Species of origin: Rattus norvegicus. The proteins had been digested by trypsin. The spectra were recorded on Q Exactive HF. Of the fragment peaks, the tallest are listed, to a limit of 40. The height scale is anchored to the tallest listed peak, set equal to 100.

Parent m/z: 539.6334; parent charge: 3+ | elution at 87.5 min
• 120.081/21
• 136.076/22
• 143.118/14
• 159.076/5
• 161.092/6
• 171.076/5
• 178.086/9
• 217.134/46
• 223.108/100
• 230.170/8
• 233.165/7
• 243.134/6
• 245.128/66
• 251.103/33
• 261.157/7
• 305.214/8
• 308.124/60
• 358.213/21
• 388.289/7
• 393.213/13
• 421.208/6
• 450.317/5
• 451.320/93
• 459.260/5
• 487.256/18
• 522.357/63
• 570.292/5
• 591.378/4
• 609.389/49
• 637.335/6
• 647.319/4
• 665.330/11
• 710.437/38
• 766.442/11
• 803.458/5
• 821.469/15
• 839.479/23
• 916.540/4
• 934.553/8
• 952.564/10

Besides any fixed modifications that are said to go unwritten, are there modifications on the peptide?
Yes, as follows: a TMTpro tag on K12.

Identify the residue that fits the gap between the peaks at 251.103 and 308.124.
The separation is 57.021, consistent with glycine (G) at residue mass 57.021.

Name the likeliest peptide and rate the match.
SYGIPFIETSAK[TMTpro]
Conf.: confident
Not ruled out: none in contention

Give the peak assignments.
223.108 a2
451.320 y1
245.128 PF internal
522.357 y2
308.124 b3
609.389 y3
217.134 PF-CO internal
710.437 y4
251.103 b2
839.479 y5
136.076 imm(Y)
358.213 IPF internal
120.081 imm(F)
487.256 PFIE internal
821.469 y5-H2O
393.213 a4
665.330 b6
952.564 y6
305.214 tag ion
934.553 y6-H2O
421.208 b4
637.335 a6
243.134 IE internal
159.076 SA internal
591.378 y3-H2O
647.319 b6-H2O

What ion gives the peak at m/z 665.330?
What appears at m/z 665.330 is b6, namely the first 6 residues (SYGIPF), charge 1+.

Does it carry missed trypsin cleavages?
None.